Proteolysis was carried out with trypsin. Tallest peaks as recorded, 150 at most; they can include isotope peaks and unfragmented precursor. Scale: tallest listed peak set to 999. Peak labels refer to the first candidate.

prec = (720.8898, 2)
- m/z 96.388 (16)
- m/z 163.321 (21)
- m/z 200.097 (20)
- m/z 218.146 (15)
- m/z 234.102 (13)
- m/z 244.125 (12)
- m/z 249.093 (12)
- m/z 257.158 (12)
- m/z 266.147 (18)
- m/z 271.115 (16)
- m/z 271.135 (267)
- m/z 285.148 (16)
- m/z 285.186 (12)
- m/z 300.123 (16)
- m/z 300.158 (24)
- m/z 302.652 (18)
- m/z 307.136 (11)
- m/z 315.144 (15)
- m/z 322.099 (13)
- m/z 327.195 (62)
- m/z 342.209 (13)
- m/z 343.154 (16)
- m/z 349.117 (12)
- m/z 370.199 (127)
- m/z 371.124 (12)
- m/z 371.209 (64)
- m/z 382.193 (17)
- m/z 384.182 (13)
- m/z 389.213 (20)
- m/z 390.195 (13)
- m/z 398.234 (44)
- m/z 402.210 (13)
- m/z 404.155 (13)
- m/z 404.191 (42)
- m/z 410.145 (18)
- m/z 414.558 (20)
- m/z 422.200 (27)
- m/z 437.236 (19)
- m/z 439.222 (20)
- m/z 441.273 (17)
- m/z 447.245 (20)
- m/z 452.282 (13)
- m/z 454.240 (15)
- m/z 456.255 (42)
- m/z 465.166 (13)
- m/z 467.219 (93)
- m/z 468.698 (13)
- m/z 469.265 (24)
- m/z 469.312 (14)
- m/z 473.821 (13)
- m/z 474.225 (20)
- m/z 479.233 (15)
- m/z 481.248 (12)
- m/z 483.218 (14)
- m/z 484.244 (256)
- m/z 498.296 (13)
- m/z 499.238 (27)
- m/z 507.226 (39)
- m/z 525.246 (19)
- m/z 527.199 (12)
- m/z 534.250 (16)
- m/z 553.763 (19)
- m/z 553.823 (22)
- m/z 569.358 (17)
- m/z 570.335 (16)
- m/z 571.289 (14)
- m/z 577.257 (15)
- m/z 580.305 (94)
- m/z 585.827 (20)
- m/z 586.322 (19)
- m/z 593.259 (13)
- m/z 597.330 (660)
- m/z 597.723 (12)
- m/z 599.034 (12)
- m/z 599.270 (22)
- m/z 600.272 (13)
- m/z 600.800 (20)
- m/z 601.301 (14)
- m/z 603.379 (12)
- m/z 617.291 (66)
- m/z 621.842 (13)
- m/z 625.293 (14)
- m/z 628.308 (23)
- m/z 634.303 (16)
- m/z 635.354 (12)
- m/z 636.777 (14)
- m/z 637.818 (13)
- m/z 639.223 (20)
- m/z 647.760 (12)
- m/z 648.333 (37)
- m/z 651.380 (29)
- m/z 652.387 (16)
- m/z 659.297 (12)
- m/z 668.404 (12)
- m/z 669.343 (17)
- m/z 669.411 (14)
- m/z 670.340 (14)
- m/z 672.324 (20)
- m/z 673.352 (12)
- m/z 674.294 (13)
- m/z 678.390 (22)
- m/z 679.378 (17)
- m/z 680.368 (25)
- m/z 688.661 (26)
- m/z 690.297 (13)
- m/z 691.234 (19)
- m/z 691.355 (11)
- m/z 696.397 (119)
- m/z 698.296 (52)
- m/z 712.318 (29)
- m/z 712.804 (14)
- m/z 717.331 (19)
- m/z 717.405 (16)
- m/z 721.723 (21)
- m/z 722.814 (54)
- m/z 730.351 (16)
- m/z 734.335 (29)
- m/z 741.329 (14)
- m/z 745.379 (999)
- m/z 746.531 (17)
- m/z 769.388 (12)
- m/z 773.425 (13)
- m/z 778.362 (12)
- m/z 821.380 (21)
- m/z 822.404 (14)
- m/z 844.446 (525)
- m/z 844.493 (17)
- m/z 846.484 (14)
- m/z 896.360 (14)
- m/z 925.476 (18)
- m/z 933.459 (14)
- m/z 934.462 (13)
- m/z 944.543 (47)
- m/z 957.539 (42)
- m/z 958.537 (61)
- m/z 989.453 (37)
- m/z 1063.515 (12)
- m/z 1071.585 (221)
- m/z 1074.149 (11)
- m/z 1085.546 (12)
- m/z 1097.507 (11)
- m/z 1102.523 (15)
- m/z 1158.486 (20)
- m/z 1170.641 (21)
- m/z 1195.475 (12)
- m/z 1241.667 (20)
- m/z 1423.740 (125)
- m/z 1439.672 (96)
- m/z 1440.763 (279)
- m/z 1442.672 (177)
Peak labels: 218.146 (y2+), 447.245 (y5+), 648.333 (y7+), 745.379 (y8+), 844.446 (y9+), 957.539 (y10+), 1071.585 (y11+), 1170.641 (y12+), 585.827 (y12++), 1241.667 (y13+), 271.135 (b3+), 370.199 (b4+), 484.244 (b5+), 597.330 (b6+), 696.397 (b7+), 467.219 (b5-NH3+), 580.305 (b6-NH3+), 678.390 (b7-H2O+), 679.378 (b7-NH3+), 342.209 (a4+), 456.255 (a5+), 668.404 (a7+), 1440.763 (prec+), 398.234 (AVNI internal)
Assignment: (+57.02)-AAAVNIVPNSTGAAK, leaning
Measured neutral mass: 1439.765 Da